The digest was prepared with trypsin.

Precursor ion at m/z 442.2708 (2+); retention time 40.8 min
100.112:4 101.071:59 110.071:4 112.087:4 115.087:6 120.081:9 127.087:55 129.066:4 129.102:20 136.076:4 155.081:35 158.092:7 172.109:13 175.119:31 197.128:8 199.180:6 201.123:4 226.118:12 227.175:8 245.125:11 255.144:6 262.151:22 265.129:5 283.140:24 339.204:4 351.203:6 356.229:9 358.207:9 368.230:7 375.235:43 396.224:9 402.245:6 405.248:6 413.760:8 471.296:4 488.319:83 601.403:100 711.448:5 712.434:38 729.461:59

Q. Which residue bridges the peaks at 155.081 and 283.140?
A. The gap comes to 128.059. The residue that fits is glutamine (Q), residue mass 128.059.

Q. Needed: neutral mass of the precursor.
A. 882.527 Da, from (m/z − 1.00728) × 2.

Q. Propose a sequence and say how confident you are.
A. GPQLILSR (confident, 99%)

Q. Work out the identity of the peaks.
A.
101.071  immonium Q
112.087  immonium R-NH3
127.087  a2+
155.081  b2+
158.092  y1-NH3+
175.119  y1+
199.180  int(LI-CO)
201.123  int(LS)
226.118  int(PQ)
227.175  int(LI)
245.125  y2-NH3+
255.144  a3+
262.151  y2+
265.129  b3-H2O+
283.140  b3+
339.204  int(PQL)
356.229  y6-H2O++
358.207  y3-NH3+
368.230  a4+
375.235  y3+
396.224  b4+
405.248  y7-NH3++
413.760  y7++
471.296  y4-NH3+
488.319  y4+
601.403  y5+
711.448  y6-H2O+
712.434  y6-NH3+
729.461  y6+

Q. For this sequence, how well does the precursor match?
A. The deviation from the calculated m/z of 442.2716 is -1.9 ppm.

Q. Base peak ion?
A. m/z 601.403, ion y5+, the last 5 residues (LILSR), charge 1+.

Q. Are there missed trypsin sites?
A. It has none.

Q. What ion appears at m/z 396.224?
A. m/z 396.224 corresponds to b4+, i.e. the first 4 residues (GPQL), charge 1+.